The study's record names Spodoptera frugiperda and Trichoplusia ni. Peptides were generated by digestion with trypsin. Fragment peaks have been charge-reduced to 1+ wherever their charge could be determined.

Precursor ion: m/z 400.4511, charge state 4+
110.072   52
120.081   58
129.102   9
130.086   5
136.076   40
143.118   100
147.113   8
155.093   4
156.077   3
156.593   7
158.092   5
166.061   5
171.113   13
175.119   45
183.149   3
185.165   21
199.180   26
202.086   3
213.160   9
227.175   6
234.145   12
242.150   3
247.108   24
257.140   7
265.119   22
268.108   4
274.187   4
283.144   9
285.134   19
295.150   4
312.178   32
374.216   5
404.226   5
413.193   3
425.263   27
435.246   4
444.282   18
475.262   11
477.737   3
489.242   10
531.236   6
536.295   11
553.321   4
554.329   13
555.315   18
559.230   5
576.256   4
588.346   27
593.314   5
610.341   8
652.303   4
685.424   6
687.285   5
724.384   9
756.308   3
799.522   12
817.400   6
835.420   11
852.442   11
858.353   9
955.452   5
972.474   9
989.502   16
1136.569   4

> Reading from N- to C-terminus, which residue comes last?
R (arginine).

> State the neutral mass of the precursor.
By the relation M = (m/z − 1.00728) × 4, M is 1597.775 Da.

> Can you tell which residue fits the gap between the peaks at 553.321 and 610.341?
A residue mass of 57.021, that of glycine (G), matches the observed gap of 57.020.

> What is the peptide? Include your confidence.
GLEYFHQNGQIHR
Assignment confidence: high, 99%

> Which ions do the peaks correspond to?
175.119 -> y1+, 312.178 -> y2+, 156.593 -> y2++, 425.263 -> y3+, 553.321 -> y4+, 610.341 -> y5+, 724.384 -> y6+, 852.442 -> y7+, 989.502 -> y8+, 1136.569 -> y9+, 171.113 -> b2+, 158.092 -> y1-NH3+, 295.150 -> y2-NH3+, 536.295 -> y4-NH3+, 593.314 -> y5-NH3+, 835.420 -> y7-NH3+, 972.474 -> y8-NH3+, 143.118 -> a2+, 242.150 -> internal QI, 257.140 -> internal FH-CO, 285.134 -> internal FH, 413.193 -> internal FHQ, 576.256 -> internal YFHQ, 110.072 -> immonium H, 120.081 -> immonium F, 136.076 -> immonium Y

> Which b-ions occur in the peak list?
b2.

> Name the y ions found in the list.
y1, y2, y3, y4, y5, y6, y7, y8 and y9.